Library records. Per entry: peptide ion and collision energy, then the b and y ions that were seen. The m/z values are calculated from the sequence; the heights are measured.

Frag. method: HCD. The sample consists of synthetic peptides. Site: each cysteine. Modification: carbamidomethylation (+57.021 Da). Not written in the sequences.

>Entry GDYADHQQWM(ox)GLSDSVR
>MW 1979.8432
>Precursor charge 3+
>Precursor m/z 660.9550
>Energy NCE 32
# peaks
173.056 6 b2
175.119 15 y1
274.187 2 y2
336.119 10 b3
361.219 32 y3
407.156 2 b4
440.713 1 y8++
458.183 1 b8++
476.246 14 y4
533.753 3 y9++
551.223 4 b9++
563.278 73 y5
624.741 4 b10++
653.251 3 b11++
659.242 6 b6
676.362 13 y6
730.341 3 y12++
733.384 100 y7
787.301 10 b7
787.854 3 y13++
823.373 6 y14++
880.419 16 y8
904.905 2 y15++
915.359 23 b8
1066.499 5 y9
1101.438 6 b9
1194.557 1 y10
1305.495 1 b11
1322.616 2 y11
END

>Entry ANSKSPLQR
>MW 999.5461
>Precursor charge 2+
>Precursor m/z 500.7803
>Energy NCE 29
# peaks
175.119 81 y1
303.178 5 y2
416.262 46 y3
585.299 100 b6
698.383 65 b7
826.442 88 b8
END

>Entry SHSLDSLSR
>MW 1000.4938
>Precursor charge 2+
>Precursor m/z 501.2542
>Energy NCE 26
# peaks
175.119 2 y1
225.098 87 b2
262.151 2 y2
312.130 12 b3
425.214 2 b4
457.738 23 y8++
462.267 13 y4
540.241 5 b5
577.294 12 y5
690.378 22 y6
777.410 100 y7
END

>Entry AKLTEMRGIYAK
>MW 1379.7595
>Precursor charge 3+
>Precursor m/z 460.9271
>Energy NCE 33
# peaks
147.113 44 y1
200.139 34 b2
218.150 27 y2
313.223 8 b3
381.213 11 y3
419.734 22 y7++
484.255 7 y8++
500.784 2 b9++
534.779 53 y9++
551.319 3 y5
582.316 10 b10++
591.321 100 y10++
655.368 6 y11++
707.420 1 y6
838.460 5 y7
967.503 7 y8
1068.551 8 y9
END

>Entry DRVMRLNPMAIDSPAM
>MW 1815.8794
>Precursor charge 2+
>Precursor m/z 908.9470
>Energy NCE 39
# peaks
150.058 3 y1
221.095 10 y2
272.135 9 b2
318.148 32 y3
371.204 2 b3
405.180 7 y4
491.766 5 b8++
557.286 13 b9++
592.805 22 b10++
649.347 37 b11++
658.345 6 b5
706.860 100 b12++
750.377 6 b13++
771.429 2 b6
798.903 3 b14++
834.421 3 b15++
851.433 12 y15++
885.472 3 b7
1184.603 2 b10
END

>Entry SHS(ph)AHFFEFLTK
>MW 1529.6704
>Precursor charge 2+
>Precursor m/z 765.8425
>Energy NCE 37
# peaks
147.113 40 y1
225.098 100 b2
248.160 62 y2
361.245 15 y3
374.134 6 b6++
392.097 3 b3
447.668 5 b7++
508.313 14 y4
512.190 18 b8++
585.724 4 b9++
600.193 6 b5
637.356 6 y5
747.261 5 b6
784.424 12 y6
931.492 12 y7
1023.372 7 b8
1068.551 7 y8
1139.588 11 y9
END